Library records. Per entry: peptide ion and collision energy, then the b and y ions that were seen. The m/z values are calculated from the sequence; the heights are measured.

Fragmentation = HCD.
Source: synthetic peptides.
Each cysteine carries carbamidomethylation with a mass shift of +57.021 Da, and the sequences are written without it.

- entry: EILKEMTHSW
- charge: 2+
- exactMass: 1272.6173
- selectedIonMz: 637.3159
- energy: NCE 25
Ion m/z;height;Annotation
205.097;617;y_1
243.134;353;b_2
292.129;999;y_2
356.218;88;b_3
429.188;118;y_3
459.711;118;y_7^2+
491.755;264;b_8^2+
516.253;411;y_8^2+
530.236;88;y_4
535.271;852;b_9^2+
572.795;147;y_9^2+
613.356;59;b_5
661.276;118;y_5
744.396;59;b_6
790.319;294;y_6
845.444;118;b_7
918.414;353;y_7
982.503;470;b_8
1031.498;353;y_8
END

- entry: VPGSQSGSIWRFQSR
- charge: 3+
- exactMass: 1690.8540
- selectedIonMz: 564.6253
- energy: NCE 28
Ion m/z;height;Annotation
197.128;74;b_2
568.802;74;y_9^2+
612.318;185;y_10^2+
676.347;148;y_11^2+
719.863;222;y_12^2+
748.374;999;y_13^2+
796.900;518;y_14^2+
END

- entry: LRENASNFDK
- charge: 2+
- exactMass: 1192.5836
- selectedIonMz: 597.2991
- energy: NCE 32
Ion m/z;height;Annotation
147.113;768;y_1
262.140;768;y_2
409.208;307;y_3
513.278;77;b_4
523.251;77;y_4
584.315;307;b_5
610.283;77;y_5
671.347;307;b_6
785.390;999;b_7
924.406;154;y_8
932.458;384;b_8
1047.485;999;b_9
END

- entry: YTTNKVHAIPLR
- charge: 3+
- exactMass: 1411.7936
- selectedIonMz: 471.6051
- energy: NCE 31
Ion m/z;height;Annotation
175.119;150;y_1
193.132;30;y_3^2+
265.118;220;b_2
288.203;20;y_2
353.722;160;y_6^2+
385.256;659;y_3
403.256;50;y_7^2+
422.719;50;b_7^2+
458.238;80;b_8^2+
467.303;150;y_8^2+
498.340;230;y_4
514.780;20;b_9^2+
524.325;200;y_9^2+
563.306;10;b_10^2+
569.377;480;y_5
574.849;999;y_10^2+
625.372;799;y_11^2+
706.436;619;y_6
805.504;210;y_7
933.599;30;y_8
1047.642;10;y_9
END

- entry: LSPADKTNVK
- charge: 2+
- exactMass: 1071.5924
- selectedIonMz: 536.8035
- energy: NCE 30
Ion m/z;height;Annotation
147.113;30;y_1
201.123;70;b_2
388.219;10;y_7^2+
436.745;999;y_8^2+
461.272;10;y_4
480.261;170;y_9^2+
589.367;20;y_5
704.394;40;y_6
775.431;40;y_7
872.484;140;y_8
959.516;10;y_9
END

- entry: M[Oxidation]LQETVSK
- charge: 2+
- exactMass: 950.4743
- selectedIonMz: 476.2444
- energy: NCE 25
Ion m/z;height;Annotation
147.113;259;y_1
234.145;407;y_2
261.127;296;b_2
333.213;74;y_3
389.185;148;b_3
434.261;185;y_4
563.304;370;y_5
691.362;999;y_6
804.446;222;y_7
END

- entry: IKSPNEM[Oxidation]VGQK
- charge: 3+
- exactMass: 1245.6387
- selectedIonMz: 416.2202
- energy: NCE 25
Ion m/z;height;Annotation
147.113;100;y_1
216.134;50;y_4^2+
242.186;160;b_2
270.661;50;b_5^2+
275.171;30;y_2
289.652;50;y_5^2+
329.218;60;b_3
332.193;390;y_3
335.182;70;b_6^2+
408.700;60;b_7^2+
411.195;30;y_7^2+
431.261;400;y_4
459.721;230;y_8^2+
503.237;509;y_9^2+
540.314;50;b_5
550.774;20;b_10^2+
567.285;999;y_10^2+
578.297;200;y_5
669.357;50;b_6
707.339;140;y_6
816.392;50;b_7
821.382;60;y_7
918.435;90;y_8
1005.467;40;y_9
END